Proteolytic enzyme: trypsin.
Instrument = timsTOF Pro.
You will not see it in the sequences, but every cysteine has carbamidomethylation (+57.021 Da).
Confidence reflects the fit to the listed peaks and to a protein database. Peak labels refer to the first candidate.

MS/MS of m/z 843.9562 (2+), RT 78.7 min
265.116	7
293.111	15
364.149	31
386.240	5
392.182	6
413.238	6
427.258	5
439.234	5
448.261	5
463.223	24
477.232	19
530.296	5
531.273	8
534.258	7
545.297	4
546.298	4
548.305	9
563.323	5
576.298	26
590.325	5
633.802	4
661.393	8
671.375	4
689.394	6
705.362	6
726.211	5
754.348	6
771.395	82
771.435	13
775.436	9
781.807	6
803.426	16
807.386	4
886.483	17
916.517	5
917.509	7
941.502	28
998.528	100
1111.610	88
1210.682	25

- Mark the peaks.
  y5 at 545.297, y7 +PE at 771.395, y9 +GL at 941.502, y10 +G at 998.528, y11 +L at 1111.610, y12 +V at 1210.682, b2 +YE at 293.111, b3 +A at 364.149, b4 +L at 477.232, b5 +V at 576.298, b6 +L at 689.394, b8 +GG at 803.426, b9 +L at 916.517, b6-18 at 671.375, a2 at 265.116, a5 at 548.305, a6 at 661.393, a8 at 775.436, internal EALV at 413.238

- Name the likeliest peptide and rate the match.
  #1 YEALVLGGLPEEGLAR, high